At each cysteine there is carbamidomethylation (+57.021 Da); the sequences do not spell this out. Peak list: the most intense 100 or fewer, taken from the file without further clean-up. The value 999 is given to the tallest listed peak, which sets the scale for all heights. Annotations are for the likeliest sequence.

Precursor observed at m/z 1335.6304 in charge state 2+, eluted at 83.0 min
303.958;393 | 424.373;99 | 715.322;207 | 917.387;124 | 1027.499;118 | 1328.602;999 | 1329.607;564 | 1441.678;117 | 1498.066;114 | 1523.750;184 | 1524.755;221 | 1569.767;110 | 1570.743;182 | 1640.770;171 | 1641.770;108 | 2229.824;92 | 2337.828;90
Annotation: 1328.602 (y12), 1441.678 (y13), 1569.767 (y15), 1640.770 (y16), 917.387 (b8), 715.322 (internal-PCLCAI), 1329.607 (y12 iso1), 1641.770 (y16 iso1)
ID: IAMPCLCAIAGALPPDYVDASYSSK
Chance of being right: 60%
Alternatives: other (40%)
Observed mass: 2669.246 Da

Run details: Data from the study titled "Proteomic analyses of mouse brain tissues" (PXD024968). The sample was taken from Mus musculus. The peptides result from digestion with trypsin. The mass spectrometer used was Q Exactive HF, with HCD as the fragmentation method.